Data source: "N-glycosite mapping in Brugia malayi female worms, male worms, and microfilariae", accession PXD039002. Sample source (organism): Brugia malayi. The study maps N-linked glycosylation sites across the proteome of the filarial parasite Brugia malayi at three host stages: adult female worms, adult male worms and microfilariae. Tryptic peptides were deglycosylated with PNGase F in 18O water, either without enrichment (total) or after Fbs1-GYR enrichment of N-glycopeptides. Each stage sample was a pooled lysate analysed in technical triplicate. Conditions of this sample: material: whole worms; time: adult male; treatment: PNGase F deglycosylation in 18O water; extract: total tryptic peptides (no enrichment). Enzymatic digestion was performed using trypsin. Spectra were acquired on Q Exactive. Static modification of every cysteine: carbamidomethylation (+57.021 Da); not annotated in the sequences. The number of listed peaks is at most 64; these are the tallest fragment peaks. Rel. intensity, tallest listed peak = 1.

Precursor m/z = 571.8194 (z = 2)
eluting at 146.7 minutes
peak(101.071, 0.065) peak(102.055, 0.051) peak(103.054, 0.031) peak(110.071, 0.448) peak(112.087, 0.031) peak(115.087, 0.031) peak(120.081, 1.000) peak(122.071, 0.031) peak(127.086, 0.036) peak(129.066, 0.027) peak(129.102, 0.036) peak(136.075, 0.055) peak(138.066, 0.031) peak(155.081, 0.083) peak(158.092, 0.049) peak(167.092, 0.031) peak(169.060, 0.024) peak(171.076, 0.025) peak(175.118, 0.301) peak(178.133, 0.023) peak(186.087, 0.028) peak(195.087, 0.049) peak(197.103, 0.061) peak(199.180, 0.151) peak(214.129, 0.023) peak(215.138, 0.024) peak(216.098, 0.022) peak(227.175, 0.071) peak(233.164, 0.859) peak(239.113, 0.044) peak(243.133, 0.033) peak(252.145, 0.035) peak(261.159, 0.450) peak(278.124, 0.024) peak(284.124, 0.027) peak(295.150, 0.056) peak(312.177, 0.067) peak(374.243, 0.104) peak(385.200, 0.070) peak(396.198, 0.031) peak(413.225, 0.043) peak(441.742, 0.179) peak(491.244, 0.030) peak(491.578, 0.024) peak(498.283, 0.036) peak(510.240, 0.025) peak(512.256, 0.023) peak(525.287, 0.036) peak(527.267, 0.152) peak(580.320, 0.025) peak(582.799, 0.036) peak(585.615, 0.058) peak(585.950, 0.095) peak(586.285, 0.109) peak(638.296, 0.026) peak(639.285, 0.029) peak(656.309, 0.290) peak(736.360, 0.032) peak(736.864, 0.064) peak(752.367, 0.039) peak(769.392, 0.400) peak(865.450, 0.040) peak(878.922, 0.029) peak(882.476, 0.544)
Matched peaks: F immonium (120.081); a2 (233.164); y7 (882.476); b2 (261.159); H immonium (110.071); y6 (769.392); y1 (175.118); y5 (656.309); y7++ (441.742); y4 (527.267); int. II-CO (199.180); b3 (374.243); int. II (227.175); y6++ (385.200); y2 (312.177); y2-NH3 (295.150); E immonium (102.055); y1-NH3 (158.092); int. TH (239.113); y3 (413.225); y7-NH3 (865.450); y6-NH3 (752.367); y8++ (498.283); int. LE (243.133); R-NH3 immonium (112.087); y3-NH3 (396.198); y5-NH3 (639.285); y5-H2O (638.296); y4-NH3 (510.240); int. LE-CO (215.138); int. NT (216.098)
Match: FIILENTHR - almost certain
PTMs: none | Chemical formula: C52H83N15O14 | Calculated monoisotopic mass: 1141.6244 Da | Explained intensity: 81% | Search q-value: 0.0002 | Order not shown by the fragments: none